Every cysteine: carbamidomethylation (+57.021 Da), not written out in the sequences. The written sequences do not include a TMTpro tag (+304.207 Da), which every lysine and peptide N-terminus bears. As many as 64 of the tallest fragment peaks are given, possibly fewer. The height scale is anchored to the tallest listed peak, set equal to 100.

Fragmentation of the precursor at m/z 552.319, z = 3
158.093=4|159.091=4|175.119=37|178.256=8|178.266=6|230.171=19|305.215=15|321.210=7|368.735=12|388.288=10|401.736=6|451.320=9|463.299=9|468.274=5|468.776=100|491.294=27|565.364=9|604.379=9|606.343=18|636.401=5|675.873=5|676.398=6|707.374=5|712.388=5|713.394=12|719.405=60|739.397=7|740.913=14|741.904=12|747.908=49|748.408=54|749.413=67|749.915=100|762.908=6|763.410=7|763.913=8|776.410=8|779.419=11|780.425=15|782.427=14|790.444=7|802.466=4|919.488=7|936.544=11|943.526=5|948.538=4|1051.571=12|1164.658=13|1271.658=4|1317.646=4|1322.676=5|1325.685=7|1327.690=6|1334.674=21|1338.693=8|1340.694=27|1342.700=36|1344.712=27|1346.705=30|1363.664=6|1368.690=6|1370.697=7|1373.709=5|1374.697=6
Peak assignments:
- 158.093: y1-NH3
- 159.091: immonium W
- 175.119: y1
- 305.215: whole tag
- 368.735: y3 2+
- 463.299: a1
- 468.776: y5 2+
- 491.294: b1
- 604.379: b2
- 676.398: b6 2+
- 719.405: b3
- 740.913: b7 2+
- 790.444: b4
- 919.488: b5
- 936.544: y5
- 1051.571: y6
- 1164.658: y7
Top hit: WIDAEKER, 99%
Mods: only the fixed ones
Molecular formula: C62[13C]14H121N15[15N]4O21
Calculated monoisotopic mass: 1653.9336 Da
Share of listed intensity explained: 33%
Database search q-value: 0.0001
Protein match: Mitochondrial inner membrane m-AAA protease component paraplegin (Spg7, Q3ULF4)
Residues: 763-770
Species: Mus musculus
Measured neutral mass: 1653.935 Da
Order taken from the database: none

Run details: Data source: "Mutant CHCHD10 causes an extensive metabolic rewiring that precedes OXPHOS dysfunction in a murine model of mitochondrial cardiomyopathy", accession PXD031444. The biological source of the sample is Mus musculus. The sample: material: heart. Proteins were digested with trypsin. Instrument: Orbitrap Fusion Lumos (fragmentation by HCD).